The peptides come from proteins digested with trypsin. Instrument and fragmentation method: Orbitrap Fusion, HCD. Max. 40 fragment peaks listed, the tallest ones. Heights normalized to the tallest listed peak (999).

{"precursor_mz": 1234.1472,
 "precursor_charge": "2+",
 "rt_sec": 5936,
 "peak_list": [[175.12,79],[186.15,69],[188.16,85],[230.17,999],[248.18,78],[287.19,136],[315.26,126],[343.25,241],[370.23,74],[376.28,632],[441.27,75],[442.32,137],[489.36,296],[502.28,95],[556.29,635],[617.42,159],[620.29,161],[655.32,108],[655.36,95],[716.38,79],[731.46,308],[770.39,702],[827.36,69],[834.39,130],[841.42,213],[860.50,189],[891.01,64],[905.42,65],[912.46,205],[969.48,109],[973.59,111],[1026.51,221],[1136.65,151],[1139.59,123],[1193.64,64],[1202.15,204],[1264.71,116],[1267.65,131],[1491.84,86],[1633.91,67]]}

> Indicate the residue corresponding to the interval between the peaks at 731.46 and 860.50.
The two peaks differ by 129.04; this matches glutamate (E), residue mass 129.04.

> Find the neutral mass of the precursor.
The value is 2466.280 Da, the product of (m/z − 1.00728) and 2.

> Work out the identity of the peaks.
- 376.28: y1 +K(+229.16)
- 489.36: y2 +L
- 617.42: y3 +Q
- 731.46: y4 +N
- 860.50: y5 +E
- 973.59: y6 +L
- 1136.65: y7 +Y
- 1264.71: y8 +Q
- 1491.84: y11 +GGI
- 1633.91: y13 +AA
- 287.19: b1 +(+229.16)-G
- 620.29: b4 +M(+15.99)AD
- 834.39: b6 +VD
- 905.42: b7 +A
- 370.23: b2-CH4SO
- 441.27: b3-CH4SO
- 556.29: b4-CH4SO
- 655.36: b5-CH4SO
- 770.39: b6-CH4SO
- 841.42: b7-CH4SO
- 912.46: b8-CH4SO
- 969.48: b9-CH4SO
- 1026.51: b10-CH4SO
- 1139.59: b11-CH4SO
- 1267.65: b12-CH4SO
- 1202.15: prec-CH4SO++
- 230.17: intact tag

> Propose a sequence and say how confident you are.
(+229.16)-GM(+15.99)ADVDAAGGIQYLENQLK(+229.16) (confidence 99%)

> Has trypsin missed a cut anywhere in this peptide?
Zero.

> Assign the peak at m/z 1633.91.
The ion y13 gives the peak at m/z 1633.91; it corresponds to the last 13 residues (AAGGIQYLENQLK), charge 1+.

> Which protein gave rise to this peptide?
FI03684p (CG10512-RA, B5RIN9), residues 468 to 486 (not unique: other genes encoding it, 2).

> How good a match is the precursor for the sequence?
Computed m/z 1234.1488, giving -1.3 ppm error.